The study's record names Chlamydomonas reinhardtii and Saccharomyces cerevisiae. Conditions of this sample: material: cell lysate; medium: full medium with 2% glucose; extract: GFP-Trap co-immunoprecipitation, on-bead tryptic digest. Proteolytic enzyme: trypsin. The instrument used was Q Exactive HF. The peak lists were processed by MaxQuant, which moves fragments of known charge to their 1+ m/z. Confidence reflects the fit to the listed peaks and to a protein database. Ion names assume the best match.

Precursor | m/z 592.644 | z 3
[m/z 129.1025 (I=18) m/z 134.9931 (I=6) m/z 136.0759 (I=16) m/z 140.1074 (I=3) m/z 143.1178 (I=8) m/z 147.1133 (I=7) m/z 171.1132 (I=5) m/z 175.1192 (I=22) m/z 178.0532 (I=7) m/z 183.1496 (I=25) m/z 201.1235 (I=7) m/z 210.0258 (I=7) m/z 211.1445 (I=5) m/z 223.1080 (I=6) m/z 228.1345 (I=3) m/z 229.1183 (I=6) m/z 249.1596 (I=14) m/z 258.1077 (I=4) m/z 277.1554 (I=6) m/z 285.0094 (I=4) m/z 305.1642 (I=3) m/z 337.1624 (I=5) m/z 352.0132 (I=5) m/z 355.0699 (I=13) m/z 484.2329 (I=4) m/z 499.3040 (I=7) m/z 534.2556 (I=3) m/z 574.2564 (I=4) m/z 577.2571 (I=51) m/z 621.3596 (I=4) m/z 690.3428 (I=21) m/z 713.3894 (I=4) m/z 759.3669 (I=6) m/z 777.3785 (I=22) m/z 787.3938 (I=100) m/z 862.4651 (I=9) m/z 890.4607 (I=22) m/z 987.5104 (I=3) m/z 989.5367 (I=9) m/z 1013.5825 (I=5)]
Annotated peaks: 175.1192 [y1 +R], 577.2571 [y5], 690.3428 [y6 +I], 787.3938 [y7 +P], 277.1554 [b2 +YL], 534.2556 [b4 +QE], 777.3785 [b6 +KD], 890.4607 [b7 +I], 989.5367 [b8 +V], 337.1624 [y6-NH3 2+], 759.3669 [b6-H2O], 249.1596 [a2], 862.4651 [a7], 143.1178 [int IG-CO], 171.1132 [int IG], 183.1496 [int PI-CO], 201.1235 [int DI-CO], 211.1445 [int PI], 229.1183 [int DI], 258.1077 [int QE], 136.0759 [immonium Y]
Peptide: YLQEKDIVPIGTDER
Confidence: 99%
Close rivals: -
Modified residues: none | Calculated mass: 1774.9101 Da | Explained intensity: 76% | Backbone bonds with an ion: 8 of 14 | Protein: tRNA (guanosine(18)-2'-O)-methyltransferase (TRM3, Q07527) | Location: 1219-1233